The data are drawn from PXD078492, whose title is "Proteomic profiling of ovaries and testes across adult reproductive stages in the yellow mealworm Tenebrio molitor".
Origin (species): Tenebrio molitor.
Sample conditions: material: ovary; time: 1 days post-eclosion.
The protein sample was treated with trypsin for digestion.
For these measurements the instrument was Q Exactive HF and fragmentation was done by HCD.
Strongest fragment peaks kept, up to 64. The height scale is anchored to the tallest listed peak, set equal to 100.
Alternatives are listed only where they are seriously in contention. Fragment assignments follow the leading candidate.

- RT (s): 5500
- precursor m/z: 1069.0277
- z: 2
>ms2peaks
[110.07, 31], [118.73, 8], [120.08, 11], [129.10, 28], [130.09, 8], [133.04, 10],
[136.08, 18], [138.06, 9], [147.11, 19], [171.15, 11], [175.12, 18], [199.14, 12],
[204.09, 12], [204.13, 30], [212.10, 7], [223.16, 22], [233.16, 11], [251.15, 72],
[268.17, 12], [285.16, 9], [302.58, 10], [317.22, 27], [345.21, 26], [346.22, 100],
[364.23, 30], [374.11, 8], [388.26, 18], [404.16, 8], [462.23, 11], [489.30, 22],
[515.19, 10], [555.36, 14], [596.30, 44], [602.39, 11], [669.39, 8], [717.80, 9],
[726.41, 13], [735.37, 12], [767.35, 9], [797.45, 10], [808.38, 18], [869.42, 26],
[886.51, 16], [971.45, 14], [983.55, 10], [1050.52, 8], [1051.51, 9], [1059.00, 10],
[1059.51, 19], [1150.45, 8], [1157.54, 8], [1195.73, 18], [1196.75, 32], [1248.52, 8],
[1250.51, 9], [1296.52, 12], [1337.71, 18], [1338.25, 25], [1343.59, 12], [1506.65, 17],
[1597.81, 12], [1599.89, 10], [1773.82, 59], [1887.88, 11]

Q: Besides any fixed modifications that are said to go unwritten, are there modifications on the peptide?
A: Nope.

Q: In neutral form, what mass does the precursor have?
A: A neutral mass of 2136.041 Da follows from (m/z − 1.00728) × 2.

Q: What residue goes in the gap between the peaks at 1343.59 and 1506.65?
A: gap=163.06; residue=tyrosine (Y); residue mass=163.06

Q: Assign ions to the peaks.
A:
| m/z | ion |
|---|---|
| 175.12 | y1 +R |
| 596.30 | y4 +HHF |
| 808.38 | y6 +PD |
| 971.45 | y7 +Y |
| 1343.59 | y10 +GEW |
| 1506.65 | y11 +Y |
| 1773.82 | y14 +PAV |
| 251.15 | b2 +HL |
| 364.23 | b3 +L |
| 346.22 | b3-H2O |
| 223.16 | a2 |
| 268.17 | PAV internal |
| 110.07 | imm H |
| 120.08 | imm F |
| 136.08 | imm Y |

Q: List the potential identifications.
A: {"HLLPAVYGEWYPDHHFR": 0.99}
Probable second peptide in the scan: GC[+57.0215]C[+57.0215]SAC[+57.0215]DKPIVGQVITALGK, charge 2, m/z 1067.53; its peaks: y1 147.11, y2 204.13, y3 317.22, y4 388.26, y5 489.30, y6 602.39, y12 1195.73, b11 1248.52